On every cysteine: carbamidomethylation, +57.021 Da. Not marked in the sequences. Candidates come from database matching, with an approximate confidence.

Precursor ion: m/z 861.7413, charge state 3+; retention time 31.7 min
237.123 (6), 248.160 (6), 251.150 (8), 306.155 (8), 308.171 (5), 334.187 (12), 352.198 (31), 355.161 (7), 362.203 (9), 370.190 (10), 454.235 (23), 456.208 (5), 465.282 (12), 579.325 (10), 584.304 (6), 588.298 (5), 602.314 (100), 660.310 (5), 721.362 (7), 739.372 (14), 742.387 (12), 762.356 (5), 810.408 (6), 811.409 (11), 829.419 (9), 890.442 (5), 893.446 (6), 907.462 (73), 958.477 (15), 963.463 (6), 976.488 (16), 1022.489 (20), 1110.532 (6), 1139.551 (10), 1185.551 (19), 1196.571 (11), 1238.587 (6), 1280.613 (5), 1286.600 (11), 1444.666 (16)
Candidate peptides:
- LTHLNYSFYGTTYDPAHPE(+14.02)NTK, 0.85
Chemical formula: C118H167N29O37 | Calculated mass: 2582.2078 Da | Error: -2.2 ppm | Backbone bonds with an ion: 17 of 21 | Protein: Chitinase ChiA (chiA, A5FB63) | Species: Flavobacterium johnsoniae | Order not shown by the fragments: L1-H3, P18-E19, T21-K22
Ion assignments: 248.160 y2+ | 362.203 y3+ | 602.314 y5+ | 739.372 y6+ | 370.190 y6++ | 810.408 y7+ | 907.462 y8+ | 454.235 y8++ | 1022.489 y9+ | 1185.551 y10+ | 1286.600 y11+ | 1444.666 y13+ | 352.198 b3+ | 465.282 b4+ | 579.325 b5+ | 742.387 b6+ | 829.419 b7+ | 976.488 b8+ | 1139.551 b9+ | 1196.571 b10+ | 584.304 y5-H2O+ | 721.362 y6-H2O+ | 890.442 y8-NH3+ | 334.187 b3-H2O+ | 811.409 b7-H2O+ | 958.477 b8-H2O+ | 251.150 int(HL) | 306.155 int(PAH) | 355.161 int(PE(+14.02)N) | 456.208 int(PE(+14.02)NT) | 660.310 int(PAHPE(+14.02)N)

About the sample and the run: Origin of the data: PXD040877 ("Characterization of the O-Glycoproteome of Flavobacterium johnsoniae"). Sampled organism(s): Flavobacterium johnsoniae UW101. The sample: strain: UW101; extract: SDS-PAGE gel bands, trypsin digest. The enzyme used for digestion was trypsin. What were the spectra measured on? Orbitrap Fusion Lumos.